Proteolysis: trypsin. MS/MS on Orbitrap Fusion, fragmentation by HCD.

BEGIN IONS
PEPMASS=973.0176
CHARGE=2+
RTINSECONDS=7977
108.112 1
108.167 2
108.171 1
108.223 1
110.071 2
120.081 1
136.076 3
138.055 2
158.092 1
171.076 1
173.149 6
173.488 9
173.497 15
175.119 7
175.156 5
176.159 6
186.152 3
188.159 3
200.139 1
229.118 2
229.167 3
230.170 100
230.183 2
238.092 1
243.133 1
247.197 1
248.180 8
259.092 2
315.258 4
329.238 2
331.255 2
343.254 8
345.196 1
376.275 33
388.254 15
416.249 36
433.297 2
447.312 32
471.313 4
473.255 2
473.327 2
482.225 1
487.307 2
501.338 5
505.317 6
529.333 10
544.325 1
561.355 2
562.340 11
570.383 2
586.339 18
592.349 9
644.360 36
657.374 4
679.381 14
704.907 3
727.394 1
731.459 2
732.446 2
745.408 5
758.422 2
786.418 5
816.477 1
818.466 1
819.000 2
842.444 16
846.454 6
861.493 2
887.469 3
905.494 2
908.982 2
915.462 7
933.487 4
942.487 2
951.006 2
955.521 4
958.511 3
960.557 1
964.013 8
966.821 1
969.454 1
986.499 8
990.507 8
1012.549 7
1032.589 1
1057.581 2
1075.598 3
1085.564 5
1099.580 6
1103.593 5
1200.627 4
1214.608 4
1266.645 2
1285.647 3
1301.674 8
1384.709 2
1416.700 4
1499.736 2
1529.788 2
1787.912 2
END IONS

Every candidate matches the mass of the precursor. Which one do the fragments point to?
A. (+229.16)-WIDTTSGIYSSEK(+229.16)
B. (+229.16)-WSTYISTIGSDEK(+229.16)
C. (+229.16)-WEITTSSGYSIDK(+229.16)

Which one? A, (+229.16)-WIDTTSGIYSSEK(+229.16). A count of matched b and y ions gives 21 for A, 4 for B and 4 for C.

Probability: 0.99
Peak labels:
230.170  tag ion
644.360  b3
416.249  b1
376.275  y1
842.444  y5
388.254  a1
679.381  y4
529.333  b2
592.349  y3
1301.674  y10
990.507  b7
964.013  precursor-H2O(2+)
1012.549  y7
1099.580  y8
505.317  y2
846.454  b5
745.408  b4
1103.593  b8
501.338  a2
933.487  b6
1200.627  y9
1416.700  y11
955.521  y6
1075.598  a8
136.076  imm(Y)
487.307  y2-H2O
1529.788  y12
905.494  a6
1266.645  b9
229.118  int(ID)
727.394  b4-H2O